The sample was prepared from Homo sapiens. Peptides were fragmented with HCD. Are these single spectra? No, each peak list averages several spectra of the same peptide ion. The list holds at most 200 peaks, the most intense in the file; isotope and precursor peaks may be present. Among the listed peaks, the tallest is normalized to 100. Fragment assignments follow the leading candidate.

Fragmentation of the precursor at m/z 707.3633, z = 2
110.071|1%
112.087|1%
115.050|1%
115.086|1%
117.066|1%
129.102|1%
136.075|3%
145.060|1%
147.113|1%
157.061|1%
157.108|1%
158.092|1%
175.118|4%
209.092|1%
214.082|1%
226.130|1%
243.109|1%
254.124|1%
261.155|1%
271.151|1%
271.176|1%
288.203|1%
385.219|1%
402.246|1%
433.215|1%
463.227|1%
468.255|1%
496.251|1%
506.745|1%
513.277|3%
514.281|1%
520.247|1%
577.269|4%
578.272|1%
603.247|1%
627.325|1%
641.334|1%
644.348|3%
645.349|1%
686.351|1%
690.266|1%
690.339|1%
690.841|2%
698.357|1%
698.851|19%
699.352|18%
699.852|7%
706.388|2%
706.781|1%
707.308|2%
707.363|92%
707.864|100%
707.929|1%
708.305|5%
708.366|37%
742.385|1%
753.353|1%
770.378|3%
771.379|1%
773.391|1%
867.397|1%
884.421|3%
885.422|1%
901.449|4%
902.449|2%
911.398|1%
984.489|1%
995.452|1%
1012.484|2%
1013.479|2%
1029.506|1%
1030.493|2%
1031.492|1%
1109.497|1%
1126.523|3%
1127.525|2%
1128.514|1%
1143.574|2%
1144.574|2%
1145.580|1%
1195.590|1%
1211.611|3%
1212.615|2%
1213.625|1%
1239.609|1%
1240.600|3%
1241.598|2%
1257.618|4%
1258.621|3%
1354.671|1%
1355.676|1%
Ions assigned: 707.864 = precursor++ iso1 | 707.363 = precursor++ | 708.366 = precursor++ iso2 | 698.851 = precursor-NH3++ | 699.352 = precursor-NH3++ iso1 | 699.852 = precursor-NH3++ iso2 | 175.118 = y1 | 1257.618 = y10 | 901.449 = y7 | 1258.621 = y10 iso1 | 513.277 = b4 | 1126.523 = b9 | 644.348 = y5 | 770.378 = b6 | 884.421 = b7 | 1240.600 = y10-NH3 | 1211.611 = a10 | 1030.493 = y8 | 1143.574 = y9 | 1012.484 = b8 | 902.449 = y7 iso1 | 1212.615 = a10 iso1 | 1127.525 = b9 iso1 | 1241.598 = y10-NH3 iso1 | 1144.574 = y9 iso1 | 1013.479 = b8 iso1 | 157.108 = y1-H2O | 771.379 = b6 iso1 | 698.357 = precursor-H2O++ | 1239.609 = b10 | 641.334 = b5 | 288.203 = y2 | 773.391 = y6 | 1109.497 = b9-NH3 | 496.251 = b4-NH3 | 514.281 = b4 iso1 | 254.124 = b2-NH3 | 742.385 = a6 | 112.087 = imm(R-NH3) | 867.397 = b7-NH3 | 885.422 = b7 iso1 | 385.219 = y3-NH3 | 984.489 = a8 | 271.176 = y2-NH3 | 506.745 = b8++ | 158.092 = y1-NH3 | 1213.625 = a10 iso2 | 1031.492 = y8 iso1 | 402.246 = y3 | 1128.514 = b9 iso2 | 753.353 = b6-NH3 | 995.452 = b8-NH3 | 1145.580 = y9 iso2 | 645.349 = y5 iso1 | 271.151 = b2 | 243.109 = internal NQ | 627.325 = y5-NH3
Candidate: RNLEQENQNLR (99%)
Modifications: none
Molecular formula: C56H96N22O21
Calculated mass: 1412.7120 Da
Explained intensity: 90%
Order taken from the database: none